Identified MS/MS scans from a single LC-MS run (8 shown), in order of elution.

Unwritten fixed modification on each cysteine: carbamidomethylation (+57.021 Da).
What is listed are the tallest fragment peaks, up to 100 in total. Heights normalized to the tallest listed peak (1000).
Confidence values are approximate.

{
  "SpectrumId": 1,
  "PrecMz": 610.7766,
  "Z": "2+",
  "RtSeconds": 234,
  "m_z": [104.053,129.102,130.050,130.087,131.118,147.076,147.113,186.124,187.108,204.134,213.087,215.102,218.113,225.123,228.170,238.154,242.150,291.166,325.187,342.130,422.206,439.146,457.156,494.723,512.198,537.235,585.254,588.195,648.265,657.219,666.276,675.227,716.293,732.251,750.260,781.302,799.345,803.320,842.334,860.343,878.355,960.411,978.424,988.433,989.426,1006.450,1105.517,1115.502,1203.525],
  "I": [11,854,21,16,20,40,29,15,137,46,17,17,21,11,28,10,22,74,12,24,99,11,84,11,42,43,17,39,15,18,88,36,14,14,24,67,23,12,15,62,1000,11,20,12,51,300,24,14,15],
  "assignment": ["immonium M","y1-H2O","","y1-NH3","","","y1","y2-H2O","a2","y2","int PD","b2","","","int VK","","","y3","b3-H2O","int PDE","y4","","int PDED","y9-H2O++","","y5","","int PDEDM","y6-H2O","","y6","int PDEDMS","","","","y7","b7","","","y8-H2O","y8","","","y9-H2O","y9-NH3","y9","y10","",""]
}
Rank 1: DVKPDEDMSGK 0.99
Chemical formula: C49H81N13O21S; Theoretical neutral mass: 1219.5391 Da; Cleavages seen: 10 of 10; Order not fixed by the main ion series: none

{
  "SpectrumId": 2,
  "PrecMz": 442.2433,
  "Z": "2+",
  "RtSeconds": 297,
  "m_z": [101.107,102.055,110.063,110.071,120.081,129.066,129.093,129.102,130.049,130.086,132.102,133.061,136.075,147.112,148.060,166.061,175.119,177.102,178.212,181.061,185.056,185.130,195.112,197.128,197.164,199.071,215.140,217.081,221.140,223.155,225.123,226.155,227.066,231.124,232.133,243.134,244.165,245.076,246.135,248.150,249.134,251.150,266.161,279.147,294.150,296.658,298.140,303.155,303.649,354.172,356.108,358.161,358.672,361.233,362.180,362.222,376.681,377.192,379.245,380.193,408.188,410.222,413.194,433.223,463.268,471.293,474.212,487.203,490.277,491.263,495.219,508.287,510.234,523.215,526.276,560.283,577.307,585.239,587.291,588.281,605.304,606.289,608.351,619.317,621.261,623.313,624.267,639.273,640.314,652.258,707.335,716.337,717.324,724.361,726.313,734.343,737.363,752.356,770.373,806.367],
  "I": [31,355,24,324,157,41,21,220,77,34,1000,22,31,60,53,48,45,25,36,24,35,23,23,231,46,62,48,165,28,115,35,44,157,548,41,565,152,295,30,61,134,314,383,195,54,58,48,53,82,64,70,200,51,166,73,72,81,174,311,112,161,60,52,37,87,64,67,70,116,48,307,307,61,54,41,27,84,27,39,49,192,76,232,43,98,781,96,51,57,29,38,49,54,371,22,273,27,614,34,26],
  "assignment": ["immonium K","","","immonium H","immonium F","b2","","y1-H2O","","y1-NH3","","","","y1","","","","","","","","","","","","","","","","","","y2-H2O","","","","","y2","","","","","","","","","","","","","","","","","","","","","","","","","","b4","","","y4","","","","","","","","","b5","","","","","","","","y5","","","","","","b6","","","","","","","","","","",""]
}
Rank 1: AGFHLNPK 0.90
Chemical formula: C41H62N12O10; Theoretical neutral mass: 882.4712 Da; Cleavages seen: 6 of 7; Order not fixed by the main ion series: A1-G2

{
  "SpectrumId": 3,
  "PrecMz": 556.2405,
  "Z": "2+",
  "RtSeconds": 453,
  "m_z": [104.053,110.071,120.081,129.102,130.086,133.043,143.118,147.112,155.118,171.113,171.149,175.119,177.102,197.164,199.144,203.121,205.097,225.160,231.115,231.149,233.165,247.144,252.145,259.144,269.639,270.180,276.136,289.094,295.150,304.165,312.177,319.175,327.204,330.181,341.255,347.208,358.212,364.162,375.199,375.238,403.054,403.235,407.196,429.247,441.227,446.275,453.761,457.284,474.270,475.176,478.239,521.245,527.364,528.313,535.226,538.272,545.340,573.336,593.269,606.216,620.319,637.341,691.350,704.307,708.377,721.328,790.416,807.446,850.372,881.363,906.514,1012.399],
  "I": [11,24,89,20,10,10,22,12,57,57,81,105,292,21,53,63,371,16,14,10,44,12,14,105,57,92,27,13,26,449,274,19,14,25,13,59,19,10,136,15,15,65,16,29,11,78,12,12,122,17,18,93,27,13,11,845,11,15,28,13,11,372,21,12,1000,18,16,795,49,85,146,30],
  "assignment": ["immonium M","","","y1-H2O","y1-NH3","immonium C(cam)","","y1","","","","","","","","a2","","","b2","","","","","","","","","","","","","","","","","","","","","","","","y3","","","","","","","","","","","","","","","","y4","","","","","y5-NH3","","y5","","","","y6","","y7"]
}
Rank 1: VMCQWMEK 0.90
Chemical formula: C47H74N12O13S3; Theoretical neutral mass: 1110.4660 Da; Cleavages seen: 6 of 7; Order not fixed by the main ion series: M6-E7

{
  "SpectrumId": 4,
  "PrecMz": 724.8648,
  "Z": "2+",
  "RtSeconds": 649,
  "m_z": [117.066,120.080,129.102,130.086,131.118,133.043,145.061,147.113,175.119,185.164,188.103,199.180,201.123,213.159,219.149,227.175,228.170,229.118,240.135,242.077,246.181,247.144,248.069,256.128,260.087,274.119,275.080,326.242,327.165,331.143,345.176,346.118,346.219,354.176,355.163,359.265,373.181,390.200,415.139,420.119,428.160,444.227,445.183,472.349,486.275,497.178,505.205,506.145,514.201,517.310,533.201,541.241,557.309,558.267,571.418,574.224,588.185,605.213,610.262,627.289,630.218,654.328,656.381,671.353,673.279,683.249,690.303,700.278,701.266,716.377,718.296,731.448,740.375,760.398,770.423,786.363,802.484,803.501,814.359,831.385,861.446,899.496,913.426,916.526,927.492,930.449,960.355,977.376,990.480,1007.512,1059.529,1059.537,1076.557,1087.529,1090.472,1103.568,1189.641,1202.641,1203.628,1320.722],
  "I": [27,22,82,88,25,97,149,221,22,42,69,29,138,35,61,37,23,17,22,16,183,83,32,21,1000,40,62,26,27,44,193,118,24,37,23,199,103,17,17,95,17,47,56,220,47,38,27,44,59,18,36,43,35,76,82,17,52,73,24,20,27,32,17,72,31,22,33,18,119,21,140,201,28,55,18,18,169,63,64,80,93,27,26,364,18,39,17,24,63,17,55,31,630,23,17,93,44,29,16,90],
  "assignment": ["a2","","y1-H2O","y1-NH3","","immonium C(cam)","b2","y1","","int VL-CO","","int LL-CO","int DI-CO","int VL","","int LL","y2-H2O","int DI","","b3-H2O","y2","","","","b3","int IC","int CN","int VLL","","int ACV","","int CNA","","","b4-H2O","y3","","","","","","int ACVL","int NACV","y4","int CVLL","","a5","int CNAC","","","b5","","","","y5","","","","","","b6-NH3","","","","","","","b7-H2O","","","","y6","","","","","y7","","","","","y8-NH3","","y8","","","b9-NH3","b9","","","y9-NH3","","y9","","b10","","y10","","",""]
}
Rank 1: SGDICNACVLLVK 0.99
Chemical formula: C60H105N17O20S2; Theoretical neutral mass: 1447.7163 Da; Cleavages seen: 11 of 12; Order not fixed by the main ion series: S1-G2

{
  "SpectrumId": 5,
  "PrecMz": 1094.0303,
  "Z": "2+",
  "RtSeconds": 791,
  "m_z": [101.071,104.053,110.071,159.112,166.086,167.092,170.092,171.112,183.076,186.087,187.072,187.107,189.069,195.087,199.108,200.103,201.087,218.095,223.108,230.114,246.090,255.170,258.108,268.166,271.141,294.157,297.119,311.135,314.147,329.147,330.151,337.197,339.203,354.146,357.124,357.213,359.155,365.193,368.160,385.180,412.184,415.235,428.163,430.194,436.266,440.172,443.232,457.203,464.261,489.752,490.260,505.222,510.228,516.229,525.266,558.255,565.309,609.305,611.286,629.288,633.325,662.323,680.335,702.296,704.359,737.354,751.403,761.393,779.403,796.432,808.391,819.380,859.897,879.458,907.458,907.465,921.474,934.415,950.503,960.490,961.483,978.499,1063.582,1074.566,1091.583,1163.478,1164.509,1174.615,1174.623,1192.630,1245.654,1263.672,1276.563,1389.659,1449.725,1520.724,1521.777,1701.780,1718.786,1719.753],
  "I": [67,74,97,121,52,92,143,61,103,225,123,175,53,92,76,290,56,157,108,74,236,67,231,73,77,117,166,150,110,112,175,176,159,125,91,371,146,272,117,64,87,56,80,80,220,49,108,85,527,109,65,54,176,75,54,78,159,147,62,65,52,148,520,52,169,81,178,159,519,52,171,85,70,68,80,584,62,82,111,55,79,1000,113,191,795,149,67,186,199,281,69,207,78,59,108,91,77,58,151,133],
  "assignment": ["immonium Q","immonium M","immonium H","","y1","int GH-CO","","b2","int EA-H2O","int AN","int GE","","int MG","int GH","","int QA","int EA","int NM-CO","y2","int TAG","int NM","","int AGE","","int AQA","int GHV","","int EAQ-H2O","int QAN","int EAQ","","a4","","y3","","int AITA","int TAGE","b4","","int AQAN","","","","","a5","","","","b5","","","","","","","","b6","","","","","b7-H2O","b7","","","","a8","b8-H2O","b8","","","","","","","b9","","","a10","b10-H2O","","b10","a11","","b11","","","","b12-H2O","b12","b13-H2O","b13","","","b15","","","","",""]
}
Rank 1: GIGHVTDVQAITAGEAQANMGF 0.99
Chemical formula: C93H147N27O32S; Theoretical neutral mass: 2186.0426 Da; Cleavages seen: 15 of 21; Order not fixed by the main ion series: G1-I2, G3-H4, G14-E15, A16-N19

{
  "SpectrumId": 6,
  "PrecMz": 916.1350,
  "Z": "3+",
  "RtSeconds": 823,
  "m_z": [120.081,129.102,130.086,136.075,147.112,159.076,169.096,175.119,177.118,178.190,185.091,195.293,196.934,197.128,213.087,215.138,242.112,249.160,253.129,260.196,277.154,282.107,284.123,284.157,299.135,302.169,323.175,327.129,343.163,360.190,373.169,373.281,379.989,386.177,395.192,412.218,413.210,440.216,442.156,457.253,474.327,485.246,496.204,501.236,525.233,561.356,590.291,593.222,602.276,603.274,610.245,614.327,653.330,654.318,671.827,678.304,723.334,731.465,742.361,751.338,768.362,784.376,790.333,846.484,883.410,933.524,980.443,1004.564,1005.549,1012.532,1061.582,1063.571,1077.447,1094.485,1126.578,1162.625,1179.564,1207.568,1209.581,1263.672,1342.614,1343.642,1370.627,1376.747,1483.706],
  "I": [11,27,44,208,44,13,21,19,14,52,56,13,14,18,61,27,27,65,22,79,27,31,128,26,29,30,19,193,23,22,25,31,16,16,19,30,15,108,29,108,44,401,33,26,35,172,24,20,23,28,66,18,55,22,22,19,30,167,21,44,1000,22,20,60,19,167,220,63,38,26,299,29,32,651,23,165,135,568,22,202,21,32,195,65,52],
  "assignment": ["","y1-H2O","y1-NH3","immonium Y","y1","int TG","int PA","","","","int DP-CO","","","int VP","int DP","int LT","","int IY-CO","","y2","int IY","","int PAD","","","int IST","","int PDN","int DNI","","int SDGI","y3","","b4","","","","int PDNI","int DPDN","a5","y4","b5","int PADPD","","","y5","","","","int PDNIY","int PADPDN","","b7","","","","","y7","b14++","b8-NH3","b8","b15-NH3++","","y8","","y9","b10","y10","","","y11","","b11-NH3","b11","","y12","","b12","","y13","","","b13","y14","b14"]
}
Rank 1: RDGGVPADPDNIYLTTGASDGISTILK 0.99
Chemical formula: C118H192N32O43; Theoretical neutral mass: 2745.3821 Da; Cleavages seen: 20 of 26; Order not fixed by the main ion series: R1-G4, P6-A7, P9-D10, G21-I22

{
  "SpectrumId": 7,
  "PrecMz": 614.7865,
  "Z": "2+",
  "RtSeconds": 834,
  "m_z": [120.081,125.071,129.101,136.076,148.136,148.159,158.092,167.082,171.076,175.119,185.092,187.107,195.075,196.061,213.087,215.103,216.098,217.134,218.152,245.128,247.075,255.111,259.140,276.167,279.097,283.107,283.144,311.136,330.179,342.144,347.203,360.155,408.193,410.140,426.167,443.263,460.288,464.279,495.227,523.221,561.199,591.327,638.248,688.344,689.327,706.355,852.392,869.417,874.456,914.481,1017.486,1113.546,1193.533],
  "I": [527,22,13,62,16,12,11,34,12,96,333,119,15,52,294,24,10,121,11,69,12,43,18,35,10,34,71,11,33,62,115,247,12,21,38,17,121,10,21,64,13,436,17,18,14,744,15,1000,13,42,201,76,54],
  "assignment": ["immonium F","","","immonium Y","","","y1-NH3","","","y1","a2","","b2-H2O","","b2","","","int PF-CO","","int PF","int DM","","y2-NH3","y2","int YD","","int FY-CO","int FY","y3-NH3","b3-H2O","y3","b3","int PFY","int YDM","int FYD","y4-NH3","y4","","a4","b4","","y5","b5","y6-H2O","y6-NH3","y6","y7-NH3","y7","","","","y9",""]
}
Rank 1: DPFYDMLATR 0.99
Chemical formula: C55H81N13O17S; Theoretical neutral mass: 1227.5594 Da; Cleavages seen: 9 of 9; Order not fixed by the main ion series: none

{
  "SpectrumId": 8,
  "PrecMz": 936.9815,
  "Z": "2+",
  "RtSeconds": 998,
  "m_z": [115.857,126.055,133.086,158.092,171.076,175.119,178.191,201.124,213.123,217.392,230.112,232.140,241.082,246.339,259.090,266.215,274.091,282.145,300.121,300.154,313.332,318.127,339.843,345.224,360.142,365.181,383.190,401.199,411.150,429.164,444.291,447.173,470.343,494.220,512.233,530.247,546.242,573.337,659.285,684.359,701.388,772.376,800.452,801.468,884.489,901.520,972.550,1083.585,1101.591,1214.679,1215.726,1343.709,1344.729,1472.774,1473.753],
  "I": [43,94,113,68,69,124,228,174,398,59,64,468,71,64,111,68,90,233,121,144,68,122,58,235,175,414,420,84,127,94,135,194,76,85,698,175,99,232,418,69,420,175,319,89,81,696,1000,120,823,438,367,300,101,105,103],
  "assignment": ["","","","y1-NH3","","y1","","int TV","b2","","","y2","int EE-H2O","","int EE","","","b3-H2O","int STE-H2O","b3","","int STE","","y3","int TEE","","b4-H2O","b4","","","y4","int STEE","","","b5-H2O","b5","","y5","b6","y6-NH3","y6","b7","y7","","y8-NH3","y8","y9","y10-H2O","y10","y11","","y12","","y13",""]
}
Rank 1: (ac)-AVSTEELEATVQEVLGR 0.99
Chemical formula: C79H133N21O31; Theoretical neutral mass: 1871.9476 Da; Cleavages seen: 15 of 16; Order not fixed by the main ion series: A1-V2

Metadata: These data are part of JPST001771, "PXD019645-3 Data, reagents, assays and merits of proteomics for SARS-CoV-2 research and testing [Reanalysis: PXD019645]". The sample: material: cells. Cleaved with trypsin. Measurements were performed with Orbitrap Fusion Lumos as the instrument.